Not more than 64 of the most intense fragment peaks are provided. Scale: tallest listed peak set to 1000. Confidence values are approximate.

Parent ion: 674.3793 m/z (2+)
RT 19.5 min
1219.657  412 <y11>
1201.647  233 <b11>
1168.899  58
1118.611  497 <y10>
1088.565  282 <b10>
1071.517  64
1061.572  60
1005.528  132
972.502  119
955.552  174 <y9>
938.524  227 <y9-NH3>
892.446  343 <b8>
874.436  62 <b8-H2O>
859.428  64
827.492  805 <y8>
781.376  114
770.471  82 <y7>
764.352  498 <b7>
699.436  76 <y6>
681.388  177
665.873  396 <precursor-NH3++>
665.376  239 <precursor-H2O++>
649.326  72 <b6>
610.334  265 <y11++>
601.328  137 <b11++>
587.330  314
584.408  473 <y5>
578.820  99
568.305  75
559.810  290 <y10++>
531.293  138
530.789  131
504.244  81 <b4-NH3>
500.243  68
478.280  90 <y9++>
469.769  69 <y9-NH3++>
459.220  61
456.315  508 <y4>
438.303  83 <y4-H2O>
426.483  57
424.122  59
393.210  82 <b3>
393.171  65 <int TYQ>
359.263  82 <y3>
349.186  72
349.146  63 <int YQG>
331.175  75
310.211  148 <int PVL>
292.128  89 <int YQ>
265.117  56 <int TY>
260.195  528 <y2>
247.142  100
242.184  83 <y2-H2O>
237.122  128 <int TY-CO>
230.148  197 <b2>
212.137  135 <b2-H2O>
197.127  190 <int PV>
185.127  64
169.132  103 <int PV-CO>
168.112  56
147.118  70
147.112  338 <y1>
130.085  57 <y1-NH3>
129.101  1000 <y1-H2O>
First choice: KTYQGADKPVLK
Conf.: 0.99
Modifications: none
Molecular formula: C61H102N16O18
Precursor mass error: -8.7 ppm
Share of listed intensity explained: 81%
Bond coverage: 11 of 11
Protein: Energy-dependent translational throttle protein EttA (ettA, A5FFT5)
Taxon: Flavobacterium johnsoniae
Measured neutral mass: 1346.744 Da
Peptide ends: one end was not made by the enzyme

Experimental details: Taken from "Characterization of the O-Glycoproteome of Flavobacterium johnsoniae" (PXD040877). In terms of species, the sample is from Flavobacterium johnsoniae UW101. Experimental condition: strain: UW101; material: soluble fraction; extract: SDS-PAGE gel bands, trypsin digest. The digesting enzyme was trypsin. Data were collected on Orbitrap Fusion Lumos.